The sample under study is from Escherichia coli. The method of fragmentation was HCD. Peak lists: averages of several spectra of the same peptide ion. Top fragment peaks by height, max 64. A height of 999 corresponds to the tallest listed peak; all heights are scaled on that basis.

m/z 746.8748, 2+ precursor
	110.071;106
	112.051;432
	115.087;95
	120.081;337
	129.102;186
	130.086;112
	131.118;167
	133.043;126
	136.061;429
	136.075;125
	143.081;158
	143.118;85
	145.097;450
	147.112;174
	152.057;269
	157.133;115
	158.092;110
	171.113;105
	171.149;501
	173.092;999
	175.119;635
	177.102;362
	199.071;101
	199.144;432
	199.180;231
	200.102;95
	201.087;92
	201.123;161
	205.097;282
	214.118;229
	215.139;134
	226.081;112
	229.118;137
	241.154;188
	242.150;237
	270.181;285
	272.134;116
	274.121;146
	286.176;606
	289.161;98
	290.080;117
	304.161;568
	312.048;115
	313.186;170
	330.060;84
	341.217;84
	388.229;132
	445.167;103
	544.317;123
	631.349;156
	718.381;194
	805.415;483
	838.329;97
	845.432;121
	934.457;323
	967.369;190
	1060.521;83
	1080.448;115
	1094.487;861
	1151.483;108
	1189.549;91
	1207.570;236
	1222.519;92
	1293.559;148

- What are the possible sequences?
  {"TALIC(cam)ESSSGVVNR": "99%"}

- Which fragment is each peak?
  175.119 (y(1)), 289.161 (y(2)), 388.229 (y(3)), 544.317 (y(5)), 631.349 (y(6)), 718.381 (y(7)), 805.415 (y(8)), 934.457 (y(9)), 1094.487 (y(10)), 1207.570 (y(11)), 173.092 (b(2)), 286.176 (b(3)), 158.092 (y(1)-NH3), 272.134 (y(2)-NH3), 1189.549 (y(11)-H2O), 145.097 (a(2)), 313.186 (internal VVN), 133.043 (C(cam) immonium)

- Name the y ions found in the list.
  y1, y2, y3, y5, y6, y7, y8, y9, y10 and y11.